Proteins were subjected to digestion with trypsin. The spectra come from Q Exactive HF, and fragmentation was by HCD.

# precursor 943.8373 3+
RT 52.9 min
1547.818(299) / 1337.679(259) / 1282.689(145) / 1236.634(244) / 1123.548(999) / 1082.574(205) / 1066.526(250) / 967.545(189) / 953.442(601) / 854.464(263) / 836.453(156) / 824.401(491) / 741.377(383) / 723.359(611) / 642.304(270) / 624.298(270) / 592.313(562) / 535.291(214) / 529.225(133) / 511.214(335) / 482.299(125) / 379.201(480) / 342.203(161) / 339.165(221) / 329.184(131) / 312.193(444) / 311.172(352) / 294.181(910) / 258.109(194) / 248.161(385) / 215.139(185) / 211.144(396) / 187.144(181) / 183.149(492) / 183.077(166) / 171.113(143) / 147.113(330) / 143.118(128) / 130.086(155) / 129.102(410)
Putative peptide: EAGVGDIVLLDVTPLTLGIETMGGVMTK, confident, 99%
Modified residues: none
Calculated monoisotopic mass: 2828.4915 Da
Precursor mass error: -0.5 ppm
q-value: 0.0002
Precursor neutral mass: 2828.490 Da
Residues whose order the peaks leave open: E1-G3, V4-D6, V12-T13, P14-L15, G24-V25
Fragment annotation:
1547.818(299) <y15> / 1337.679(259) <y13> / 1282.689(145) <b13> / 1236.634(244) <y12> / 1123.548(999) <y11> / 1082.574(205) <b11> / 1066.526(250) <y10> / 967.545(189) <b10> / 953.442(601) <y9> / 854.464(263) <b9> / 836.453(156) <b9-H2O> / 824.401(491) <y8> / 741.377(383) <b8> / 723.359(611) <y7> / 642.304(270) <b7> / 624.298(270) <b7-H2O> / 592.313(562) <y6> / 535.291(214) <y5> / 529.225(133) <b6> / 511.214(335) <b6-H2O> / 482.299(125) <PLTLG internal> / 379.201(480) <y3> / 342.203(161) <LLD internal> / 339.165(221) <b4-H2O> / 329.184(131) <?> / 312.193(444) <TPL internal> / 311.172(352) <?> / 294.181(910) <TPL-H2O internal> / 258.109(194) <b3> / 248.161(385) <y2> / 215.139(185) <LT internal> / 211.144(396) <PL internal> / 187.144(181) <LT-CO internal> / 183.149(492) <PL-CO internal> / 183.077(166) <b2-H2O> / 171.113(143) <LG internal> / 147.113(330) <y1> / 143.118(128) <LG-CO internal> / 130.086(155) <y1-NH3> / 129.102(410) <y1-H2O>